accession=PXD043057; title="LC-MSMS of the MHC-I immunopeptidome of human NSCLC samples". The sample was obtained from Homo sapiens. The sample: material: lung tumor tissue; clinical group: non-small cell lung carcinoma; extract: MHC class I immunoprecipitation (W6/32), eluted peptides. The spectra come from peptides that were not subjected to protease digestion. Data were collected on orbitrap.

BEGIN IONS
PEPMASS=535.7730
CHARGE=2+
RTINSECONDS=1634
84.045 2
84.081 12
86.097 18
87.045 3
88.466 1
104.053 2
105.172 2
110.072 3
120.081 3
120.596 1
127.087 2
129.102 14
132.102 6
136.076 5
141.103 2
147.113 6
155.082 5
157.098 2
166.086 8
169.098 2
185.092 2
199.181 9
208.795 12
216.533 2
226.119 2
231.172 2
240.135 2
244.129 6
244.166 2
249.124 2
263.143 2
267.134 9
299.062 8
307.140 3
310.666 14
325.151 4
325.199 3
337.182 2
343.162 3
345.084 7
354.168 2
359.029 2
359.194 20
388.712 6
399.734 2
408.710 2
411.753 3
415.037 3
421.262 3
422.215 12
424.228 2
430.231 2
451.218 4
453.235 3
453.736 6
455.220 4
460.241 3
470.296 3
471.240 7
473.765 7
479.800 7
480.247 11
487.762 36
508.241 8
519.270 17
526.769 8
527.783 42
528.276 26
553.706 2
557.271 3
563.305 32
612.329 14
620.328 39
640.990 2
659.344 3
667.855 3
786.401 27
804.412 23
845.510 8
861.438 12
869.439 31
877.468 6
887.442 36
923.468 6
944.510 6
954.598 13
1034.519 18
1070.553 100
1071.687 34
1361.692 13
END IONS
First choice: APRTHGPSTF
Confidence: 0.99
Modifications: none
Calculated mass: 1069.5305 Da
Precursor mass error: +0.9 ppm
Explained intensity: 28%
Bond coverage: 7 of 9
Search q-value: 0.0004
Protein: Zinc finger CCCH domain-containing protein 7B (ZC3H7B, Q9UGR2)
Location: 680-689
Organism: Homo sapiens
Residues whose order the peaks leave open: A1-P2, T4-H5
Peak annotations: b6 620.328, b9-H2O 887.442, b5 563.305, b8-H2O 786.401, b8 804.412, b7++ 359.194, b6++ 310.666, y2 267.134, precursor-H2O++ 526.769, y5 508.241, y1 166.086, y4 451.218, immonium F 120.081, b9++ 453.235, b3 325.199, int. GPST 343.162, immonium H 110.072, a2 141.103, y2-H2O 249.124, b2 169.098, y3 354.168